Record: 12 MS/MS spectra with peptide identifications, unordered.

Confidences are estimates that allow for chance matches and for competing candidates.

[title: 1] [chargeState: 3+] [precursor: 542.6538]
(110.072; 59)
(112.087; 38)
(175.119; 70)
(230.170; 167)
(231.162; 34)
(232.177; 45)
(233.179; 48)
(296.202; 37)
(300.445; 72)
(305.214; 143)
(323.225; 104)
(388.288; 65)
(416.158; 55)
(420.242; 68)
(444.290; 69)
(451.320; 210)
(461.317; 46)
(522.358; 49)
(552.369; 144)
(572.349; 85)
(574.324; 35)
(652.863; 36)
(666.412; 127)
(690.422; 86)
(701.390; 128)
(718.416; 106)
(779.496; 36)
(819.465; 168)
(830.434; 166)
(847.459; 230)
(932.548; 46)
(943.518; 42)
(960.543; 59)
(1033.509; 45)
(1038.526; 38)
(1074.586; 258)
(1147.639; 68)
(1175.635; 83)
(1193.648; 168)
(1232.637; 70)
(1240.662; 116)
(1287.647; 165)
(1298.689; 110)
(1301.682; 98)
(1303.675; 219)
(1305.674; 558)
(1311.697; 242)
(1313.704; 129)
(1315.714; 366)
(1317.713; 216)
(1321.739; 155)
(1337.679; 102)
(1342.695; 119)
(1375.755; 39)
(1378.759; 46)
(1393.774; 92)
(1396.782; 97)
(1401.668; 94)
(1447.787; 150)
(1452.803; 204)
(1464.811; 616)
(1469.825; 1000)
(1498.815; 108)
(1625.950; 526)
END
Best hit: (+304.21)-RQTELQDK(+304.21) [very likely, 90%]
Modified residues: a TMTpro tag on the N-terminus and a TMTpro tag on K8; Calculated monoisotopic mass: 1624.9394 Da; Bond coverage: 5 of 7
Ion assignments:
y1 451.320
b1 461.317
b1 2+ 231.162
b3 690.422
b4 819.465
b5 932.548
b7 1175.635
y7-H2O 1147.639
b2-NH3 572.349
prec 1625.950
imm R-NH3 112.087
tag ion 305.214

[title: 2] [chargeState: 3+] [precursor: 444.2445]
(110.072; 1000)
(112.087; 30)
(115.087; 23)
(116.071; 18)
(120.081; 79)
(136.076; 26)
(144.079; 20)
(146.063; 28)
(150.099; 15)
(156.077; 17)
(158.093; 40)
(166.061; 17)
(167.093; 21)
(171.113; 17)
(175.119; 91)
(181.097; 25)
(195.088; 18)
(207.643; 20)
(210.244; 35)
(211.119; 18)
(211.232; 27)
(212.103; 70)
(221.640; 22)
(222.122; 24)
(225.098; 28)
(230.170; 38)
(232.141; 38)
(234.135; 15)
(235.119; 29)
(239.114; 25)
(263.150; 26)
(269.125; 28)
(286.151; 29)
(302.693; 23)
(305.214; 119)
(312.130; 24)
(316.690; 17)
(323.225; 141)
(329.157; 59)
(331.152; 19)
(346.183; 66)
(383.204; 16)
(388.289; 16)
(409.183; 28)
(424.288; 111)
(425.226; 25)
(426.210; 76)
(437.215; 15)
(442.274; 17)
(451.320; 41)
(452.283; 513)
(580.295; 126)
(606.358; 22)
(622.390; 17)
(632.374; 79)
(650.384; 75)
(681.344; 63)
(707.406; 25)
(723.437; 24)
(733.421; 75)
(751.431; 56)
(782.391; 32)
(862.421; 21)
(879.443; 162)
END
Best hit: (+304.21)-FPTTHPNGR [near certain, 99%]
Modified residues: a TMTpro tag on the N-terminus; Calculated monoisotopic mass: 1329.7114 Da; Bond coverage: 8 of 8
Ion assignments:
y1 175.119
y2 232.141
y3 346.183
y4 2+ 222.122
y5 580.295
y6 681.344
y7 782.391
y8 879.443
b1 452.283
b3 650.384
b4 751.431
y1-NH3 158.093
y3-NH3 329.157
y4-H2O 425.226
y4-NH3 426.210
y8-NH3 862.421
b3-H2O 632.374
b4-H2O 733.421
a1 424.288
a3 622.390
a4 723.437
int TH-CO 211.119
int PN 212.103
int HP 235.119
int TH 239.114
int PNG 269.125
int PTTH 437.215
imm H 110.072
imm R-NH3 112.087
imm F 120.081
tag ion 305.214

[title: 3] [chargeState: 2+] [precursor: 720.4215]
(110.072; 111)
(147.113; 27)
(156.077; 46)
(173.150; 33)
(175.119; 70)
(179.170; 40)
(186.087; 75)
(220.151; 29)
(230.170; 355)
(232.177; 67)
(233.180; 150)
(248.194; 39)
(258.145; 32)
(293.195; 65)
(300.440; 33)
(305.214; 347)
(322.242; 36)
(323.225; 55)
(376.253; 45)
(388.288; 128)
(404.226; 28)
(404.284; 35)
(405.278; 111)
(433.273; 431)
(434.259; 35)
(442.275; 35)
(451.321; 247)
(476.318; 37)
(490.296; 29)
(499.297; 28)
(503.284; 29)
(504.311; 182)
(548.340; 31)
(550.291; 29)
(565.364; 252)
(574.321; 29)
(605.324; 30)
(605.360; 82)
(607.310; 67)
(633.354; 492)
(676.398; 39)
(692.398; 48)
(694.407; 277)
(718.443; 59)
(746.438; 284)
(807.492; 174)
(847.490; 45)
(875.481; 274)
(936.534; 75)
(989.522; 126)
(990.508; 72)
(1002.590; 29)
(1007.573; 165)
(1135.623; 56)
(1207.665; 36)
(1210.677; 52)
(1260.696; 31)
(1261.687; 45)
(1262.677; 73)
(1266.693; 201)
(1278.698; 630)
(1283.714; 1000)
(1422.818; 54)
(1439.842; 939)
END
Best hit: (+304.21)-QAEIENK(+304.21) [near certain, 99%]
Modified residues: a TMTpro tag on the N-terminus and a TMTpro tag on K7; Calculated monoisotopic mass: 1438.8277 Da; Bond coverage: 6 of 6
Ion assignments:
y1 451.321
y2 565.364
y3 694.407
y4 807.492
y5 936.534
y6 1007.573
b1 433.273
b2 504.311
b3 633.354
b4 746.438
b5 875.481
b6 989.522
y2-NH3 548.340
y3-H2O 676.398
a1 405.278
a2 476.318
a3 605.360
a4 718.443
a5 847.490
prec 1439.842
tag ion 305.214

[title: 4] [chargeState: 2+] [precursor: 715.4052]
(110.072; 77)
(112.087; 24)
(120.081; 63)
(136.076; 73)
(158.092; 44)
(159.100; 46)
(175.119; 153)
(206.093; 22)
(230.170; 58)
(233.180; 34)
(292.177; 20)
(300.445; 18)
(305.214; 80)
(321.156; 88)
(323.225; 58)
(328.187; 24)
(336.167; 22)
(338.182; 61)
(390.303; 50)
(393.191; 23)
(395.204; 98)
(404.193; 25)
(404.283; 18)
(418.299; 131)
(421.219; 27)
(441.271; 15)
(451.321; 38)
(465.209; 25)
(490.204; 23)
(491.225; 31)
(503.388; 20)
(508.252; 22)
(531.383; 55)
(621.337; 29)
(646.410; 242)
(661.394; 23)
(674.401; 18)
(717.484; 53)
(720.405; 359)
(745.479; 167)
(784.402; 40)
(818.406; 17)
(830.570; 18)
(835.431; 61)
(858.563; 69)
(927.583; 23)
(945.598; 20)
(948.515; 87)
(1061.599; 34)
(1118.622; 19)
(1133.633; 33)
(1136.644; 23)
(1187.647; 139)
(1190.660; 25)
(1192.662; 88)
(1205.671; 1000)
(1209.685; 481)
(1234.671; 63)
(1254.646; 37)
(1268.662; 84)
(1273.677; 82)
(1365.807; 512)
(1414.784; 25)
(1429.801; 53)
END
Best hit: (+304.21)-LIDVISM(+15.99)YR [near certain, 99%]
Modified residues: a TMTpro tag on the N-terminus and oxidation on M7; Calculated monoisotopic mass: 1428.7971 Da; Bond coverage: 8 of 8
Ion assignments:
y1 175.119
y2 338.182
y6 784.402
b1 418.299
b2 531.383
b3 646.410
b4 745.479
b5 858.563
b6 945.598
y1-NH3 158.092
y2-NH3 321.156
y3-CH4SO 421.219
y4-CH4SO 508.252
y5-CH4SO 621.337
y6-CH4SO 720.405
y7-CH4SO 835.431
y8-CH4SO 948.515
b6-H2O 927.583
a1 390.303
a2 503.388
a4 717.484
a5 830.570
prec 1429.801
int IDV 328.187
int IDVI 441.271
imm R-NH3 112.087
imm Y 136.076
tag ion 305.214

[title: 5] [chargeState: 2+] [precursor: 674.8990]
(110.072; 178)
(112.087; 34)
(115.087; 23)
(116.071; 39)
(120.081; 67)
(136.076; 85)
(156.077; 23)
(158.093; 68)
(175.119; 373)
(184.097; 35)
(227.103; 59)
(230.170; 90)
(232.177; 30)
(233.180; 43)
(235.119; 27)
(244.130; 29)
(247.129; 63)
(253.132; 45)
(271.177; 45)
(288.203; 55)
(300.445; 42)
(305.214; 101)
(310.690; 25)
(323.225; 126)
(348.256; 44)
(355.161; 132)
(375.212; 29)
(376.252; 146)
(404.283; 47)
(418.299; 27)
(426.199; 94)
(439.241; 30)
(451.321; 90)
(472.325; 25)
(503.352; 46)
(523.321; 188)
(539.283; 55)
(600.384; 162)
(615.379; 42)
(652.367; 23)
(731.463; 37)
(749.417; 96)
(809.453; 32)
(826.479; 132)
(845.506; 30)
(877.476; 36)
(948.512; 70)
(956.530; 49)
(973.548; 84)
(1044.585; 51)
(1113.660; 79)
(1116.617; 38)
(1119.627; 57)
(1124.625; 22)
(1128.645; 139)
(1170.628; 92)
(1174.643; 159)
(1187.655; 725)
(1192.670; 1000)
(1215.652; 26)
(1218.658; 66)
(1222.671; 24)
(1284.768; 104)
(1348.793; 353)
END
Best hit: (+304.21)-AFPEQALLR [near certain, 99%]
Modified residues: a TMTpro tag on the N-terminus; Calculated monoisotopic mass: 1347.7835 Da; Bond coverage: 7 of 8
Ion assignments:
y1 175.119
y2 288.203
y4 472.325
y5 600.384
y7 826.479
y8 973.548
b1 376.252
b2 523.321
b4 749.417
b5 877.476
b6 948.512
y1-NH3 158.093
y2-NH3 271.177
y7-NH3 809.453
y8-NH3 956.530
a1 348.256
prec 1348.793
int PEQ 355.161
int PEQA 426.199
int PEQAL 539.283
int PEQALL 652.367
imm R-NH3 112.087
imm F 120.081
tag ion 305.214

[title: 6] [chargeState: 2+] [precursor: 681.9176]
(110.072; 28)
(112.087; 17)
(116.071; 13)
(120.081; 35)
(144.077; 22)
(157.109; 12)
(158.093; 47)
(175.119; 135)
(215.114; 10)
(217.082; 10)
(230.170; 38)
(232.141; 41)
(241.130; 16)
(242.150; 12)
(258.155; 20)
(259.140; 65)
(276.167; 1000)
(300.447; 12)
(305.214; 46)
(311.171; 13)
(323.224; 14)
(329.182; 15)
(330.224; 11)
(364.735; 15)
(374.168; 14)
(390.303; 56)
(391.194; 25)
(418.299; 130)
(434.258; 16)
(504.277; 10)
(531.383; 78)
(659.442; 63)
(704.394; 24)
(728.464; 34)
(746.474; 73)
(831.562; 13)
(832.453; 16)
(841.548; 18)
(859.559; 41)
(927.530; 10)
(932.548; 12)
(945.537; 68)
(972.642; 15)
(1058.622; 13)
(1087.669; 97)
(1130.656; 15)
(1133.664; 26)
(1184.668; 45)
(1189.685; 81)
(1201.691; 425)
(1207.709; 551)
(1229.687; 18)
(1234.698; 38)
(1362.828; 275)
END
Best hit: (+304.21)-LLQSLLDTR [near certain, 99%]
Modified residues: a TMTpro tag on the N-terminus; Calculated monoisotopic mass: 1361.8203 Da; Bond coverage: 8 of 8
Ion assignments:
y1 175.119
y2 276.167
y3 391.194
y4 504.277
y6 704.394
y7 832.453
y8 945.537
b1 418.299
b2 531.383
b3 659.442
b4 746.474
b5 859.559
b6 972.642
b7 1087.669
y1-H2O 157.109
y1-NH3 158.093
y2-H2O 258.155
y2-NH3 259.140
y3-NH3 374.168
y8-H2O 927.530
b4-H2O 728.464
b5-H2O 841.548
a1 390.303
a5 831.562
prec 1362.828
int DT 217.082
int LQ 242.150
int LQS-H2O 311.171
int LQS 329.182
imm R-NH3 112.087
tag ion 305.214

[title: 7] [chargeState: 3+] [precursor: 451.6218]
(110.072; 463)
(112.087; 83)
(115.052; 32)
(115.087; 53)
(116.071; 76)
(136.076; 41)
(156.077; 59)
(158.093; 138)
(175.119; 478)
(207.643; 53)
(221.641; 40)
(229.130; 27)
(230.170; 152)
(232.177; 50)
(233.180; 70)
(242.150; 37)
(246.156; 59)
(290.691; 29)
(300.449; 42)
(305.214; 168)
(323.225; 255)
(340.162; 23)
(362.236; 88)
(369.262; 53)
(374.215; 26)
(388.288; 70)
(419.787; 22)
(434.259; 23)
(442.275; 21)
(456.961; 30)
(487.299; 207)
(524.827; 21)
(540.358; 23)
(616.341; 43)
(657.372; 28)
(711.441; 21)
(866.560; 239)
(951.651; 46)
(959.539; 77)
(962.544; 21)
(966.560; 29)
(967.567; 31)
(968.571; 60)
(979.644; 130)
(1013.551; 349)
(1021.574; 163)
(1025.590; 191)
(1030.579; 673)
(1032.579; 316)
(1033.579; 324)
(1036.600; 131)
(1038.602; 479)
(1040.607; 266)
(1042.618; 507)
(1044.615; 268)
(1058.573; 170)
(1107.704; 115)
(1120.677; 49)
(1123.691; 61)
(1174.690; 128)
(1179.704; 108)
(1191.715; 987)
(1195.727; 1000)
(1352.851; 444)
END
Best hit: (+304.21)-K(+304.21)ELGAAR [very likely, 90%]
Modified residues: a TMTpro tag on the N-terminus and a TMTpro tag on K1; Calculated monoisotopic mass: 1351.8433 Da; Bond coverage: 5 of 6
Ion assignments:
y1 175.119
y2 246.156
y4 374.215
y5 487.299
y6 616.341
b1 2+ 369.262
b2 866.560
b3 979.644
b5 1107.704
y1-NH3 158.093
y2-NH3 229.130
a3 951.651
prec 1352.851
imm R-NH3 112.087
tag ion 305.214

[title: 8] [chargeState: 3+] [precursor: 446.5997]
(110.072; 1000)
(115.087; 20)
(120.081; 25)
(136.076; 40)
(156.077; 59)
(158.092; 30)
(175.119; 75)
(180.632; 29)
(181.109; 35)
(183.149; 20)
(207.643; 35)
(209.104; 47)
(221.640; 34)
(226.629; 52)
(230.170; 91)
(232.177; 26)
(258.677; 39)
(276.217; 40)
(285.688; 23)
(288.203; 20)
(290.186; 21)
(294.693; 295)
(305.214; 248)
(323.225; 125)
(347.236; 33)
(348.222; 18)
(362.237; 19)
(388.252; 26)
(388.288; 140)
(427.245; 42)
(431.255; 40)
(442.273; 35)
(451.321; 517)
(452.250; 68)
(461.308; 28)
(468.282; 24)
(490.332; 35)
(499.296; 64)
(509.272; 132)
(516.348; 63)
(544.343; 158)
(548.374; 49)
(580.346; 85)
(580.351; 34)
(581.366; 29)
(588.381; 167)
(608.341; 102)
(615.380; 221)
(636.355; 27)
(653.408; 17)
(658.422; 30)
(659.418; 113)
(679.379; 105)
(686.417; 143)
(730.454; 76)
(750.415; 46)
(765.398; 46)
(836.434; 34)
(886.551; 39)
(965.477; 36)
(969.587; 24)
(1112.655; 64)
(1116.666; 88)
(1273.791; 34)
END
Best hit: (+304.21)-M(+15.99)GVAAHK(+304.21) [near certain, 99%]
Modified residues: a TMTpro tag on the N-terminus, oxidation on M1 and a TMTpro tag on K7; Calculated monoisotopic mass: 1336.7782 Da; Bond coverage: 6 of 6
Ion assignments:
y1 451.321
y2 588.381
y2 2+ 294.693
y3 659.418
y4 730.454
y6 886.551
b1 452.250
b2 509.272
b3 608.341
b4 679.379
b5 750.415
b3-CH4SO 544.343
b4-CH4SO 615.380
b5-CH4SO 686.417
a3 580.346
int AH-CO 181.109
int AH 209.104
imm H 110.072
tag ion 305.214

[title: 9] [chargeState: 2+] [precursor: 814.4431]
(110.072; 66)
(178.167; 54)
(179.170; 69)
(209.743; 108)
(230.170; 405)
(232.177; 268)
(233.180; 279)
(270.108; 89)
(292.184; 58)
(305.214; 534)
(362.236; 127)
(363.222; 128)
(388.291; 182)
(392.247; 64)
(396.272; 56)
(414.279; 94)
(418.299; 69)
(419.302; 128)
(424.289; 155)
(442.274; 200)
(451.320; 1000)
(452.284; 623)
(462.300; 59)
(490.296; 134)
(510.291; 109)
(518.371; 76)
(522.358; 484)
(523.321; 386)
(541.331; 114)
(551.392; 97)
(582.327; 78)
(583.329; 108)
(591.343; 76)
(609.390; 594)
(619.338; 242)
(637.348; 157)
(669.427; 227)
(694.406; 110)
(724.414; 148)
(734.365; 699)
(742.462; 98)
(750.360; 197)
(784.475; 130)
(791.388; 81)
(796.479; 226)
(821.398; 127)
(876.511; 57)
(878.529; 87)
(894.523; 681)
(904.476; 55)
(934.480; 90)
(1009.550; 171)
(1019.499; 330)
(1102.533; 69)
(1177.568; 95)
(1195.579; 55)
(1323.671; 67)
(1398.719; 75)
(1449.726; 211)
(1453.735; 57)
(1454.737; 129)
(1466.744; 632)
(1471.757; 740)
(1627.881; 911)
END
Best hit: (+304.21)-SENDALNEK(+304.21) [very likely, 90%]
Modified residues: a TMTpro tag on the N-terminus and a TMTpro tag on K9; Calculated monoisotopic mass: 1626.8710 Da; Bond coverage: 5 of 8
Ion assignments:
y1 451.320
y3 694.406
y5 878.529
b1 392.247
b4 750.360
b5 821.398
b6 934.480
b8 1177.568
prec 1627.881
tag ion 305.214

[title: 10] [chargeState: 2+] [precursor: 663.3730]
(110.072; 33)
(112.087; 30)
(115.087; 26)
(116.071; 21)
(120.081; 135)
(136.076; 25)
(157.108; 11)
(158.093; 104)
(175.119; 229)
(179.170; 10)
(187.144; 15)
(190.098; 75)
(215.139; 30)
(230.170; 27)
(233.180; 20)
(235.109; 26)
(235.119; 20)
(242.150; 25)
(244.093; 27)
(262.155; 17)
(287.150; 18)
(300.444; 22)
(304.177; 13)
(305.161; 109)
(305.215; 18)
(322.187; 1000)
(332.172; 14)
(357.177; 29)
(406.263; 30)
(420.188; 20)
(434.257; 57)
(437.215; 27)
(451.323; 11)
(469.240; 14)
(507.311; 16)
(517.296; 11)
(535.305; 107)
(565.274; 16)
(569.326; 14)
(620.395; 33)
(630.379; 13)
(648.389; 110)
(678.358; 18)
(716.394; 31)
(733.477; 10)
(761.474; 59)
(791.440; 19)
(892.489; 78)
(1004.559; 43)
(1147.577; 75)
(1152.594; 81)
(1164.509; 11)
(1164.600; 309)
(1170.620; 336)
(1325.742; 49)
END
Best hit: (+304.21)-ETLLQDFR [near certain, 99%]
Modified residues: a TMTpro tag on the N-terminus; Calculated monoisotopic mass: 1324.7312 Da; Bond coverage: 7 of 7
Ion assignments:
y1 175.119
y2 322.187
y3 437.215
y4 565.274
y5 678.358
y6 791.440
y7 892.489
b1 434.257
b2 535.305
b3 648.389
b4 761.474
b6 1004.559
y1-H2O 157.108
y1-NH3 158.093
y2-H2O 304.177
y2-NH3 305.161
y3-NH3 420.188
b2-H2O 517.296
b3-H2O 630.379
a1 406.263
a2 507.311
a3 620.395
a4 733.477
prec 1325.742
int TL-CO 187.144
int TL 215.139
int LQ 242.150
int QD 244.093
int LQD 357.177
imm R-NH3 112.087
imm F 120.081
tag ion 305.215

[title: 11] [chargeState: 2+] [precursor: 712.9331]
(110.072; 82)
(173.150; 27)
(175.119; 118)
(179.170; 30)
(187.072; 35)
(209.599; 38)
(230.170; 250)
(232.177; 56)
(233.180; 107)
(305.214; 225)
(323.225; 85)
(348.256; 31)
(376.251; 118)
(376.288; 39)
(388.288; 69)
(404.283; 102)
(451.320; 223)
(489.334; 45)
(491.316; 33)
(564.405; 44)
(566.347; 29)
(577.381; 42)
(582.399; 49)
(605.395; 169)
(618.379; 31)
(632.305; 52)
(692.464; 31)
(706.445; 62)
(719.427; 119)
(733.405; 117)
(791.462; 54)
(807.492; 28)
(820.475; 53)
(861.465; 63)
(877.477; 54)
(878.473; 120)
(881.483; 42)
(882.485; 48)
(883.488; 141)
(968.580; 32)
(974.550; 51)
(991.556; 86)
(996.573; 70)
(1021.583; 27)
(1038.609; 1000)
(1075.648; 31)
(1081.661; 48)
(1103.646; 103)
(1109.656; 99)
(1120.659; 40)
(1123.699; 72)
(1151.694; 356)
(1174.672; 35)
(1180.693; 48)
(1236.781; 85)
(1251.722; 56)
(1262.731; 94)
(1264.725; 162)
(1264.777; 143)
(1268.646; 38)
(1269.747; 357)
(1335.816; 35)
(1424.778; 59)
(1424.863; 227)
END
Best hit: (+304.21)-AIEDQLK(+304.21) [very likely, 90%]
Modified residues: a TMTpro tag on the N-terminus and a TMTpro tag on K7; Calculated monoisotopic mass: 1423.8532 Da; Bond coverage: 6 of 6
Ion assignments:
y1 451.320
y2 564.405
y3 692.464
y4 807.492
b1 376.251
b2 489.334
b3 618.379
b4 733.405
b5 861.465
b6 974.550
a1 348.256
prec 1424.863
tag ion 305.214

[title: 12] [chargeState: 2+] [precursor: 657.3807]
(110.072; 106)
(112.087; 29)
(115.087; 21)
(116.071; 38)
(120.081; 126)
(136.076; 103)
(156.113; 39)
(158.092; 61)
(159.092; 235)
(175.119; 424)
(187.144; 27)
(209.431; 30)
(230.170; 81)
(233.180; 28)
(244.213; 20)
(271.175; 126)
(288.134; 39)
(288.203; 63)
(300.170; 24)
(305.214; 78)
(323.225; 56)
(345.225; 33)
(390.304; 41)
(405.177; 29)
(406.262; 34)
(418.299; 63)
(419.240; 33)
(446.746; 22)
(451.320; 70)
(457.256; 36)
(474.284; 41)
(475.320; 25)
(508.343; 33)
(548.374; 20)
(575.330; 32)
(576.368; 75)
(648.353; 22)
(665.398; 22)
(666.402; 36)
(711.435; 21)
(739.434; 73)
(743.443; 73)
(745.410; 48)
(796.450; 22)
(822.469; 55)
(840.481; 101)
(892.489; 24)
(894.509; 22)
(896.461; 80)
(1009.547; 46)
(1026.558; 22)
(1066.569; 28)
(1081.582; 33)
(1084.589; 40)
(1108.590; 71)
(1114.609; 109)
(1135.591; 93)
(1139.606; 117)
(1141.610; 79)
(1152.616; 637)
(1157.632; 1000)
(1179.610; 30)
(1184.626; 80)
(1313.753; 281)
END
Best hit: (+304.21)-LGTYTWIR [near certain, 99%]
Modified residues: a TMTpro tag on the N-terminus; Calculated monoisotopic mass: 1312.7464 Da; Bond coverage: 7 of 7
Ion assignments:
y1 175.119
y2 288.203
y3 474.284
y4 575.330
y7 896.461
b1 418.299
b2 475.320
b3 576.368
b4 739.434
b5 840.481
b6 1026.558
y1-NH3 158.092
y2-NH3 271.175
y3-NH3 457.256
b5-H2O 822.469
a1 390.304
a3 548.374
a4 711.435
prec 1313.753
imm R-NH3 112.087
imm Y 136.076
imm W 159.092
tag ion 305.214

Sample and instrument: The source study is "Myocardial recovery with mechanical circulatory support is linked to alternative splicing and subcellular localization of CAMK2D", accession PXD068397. The sample analysed here came from Homo sapiens. The proteins were cleaved with trypsin. The peptides were measured on Q Exactive HF-X. Fragment peaks have been charge-reduced to 1+ wherever their charge could be determined.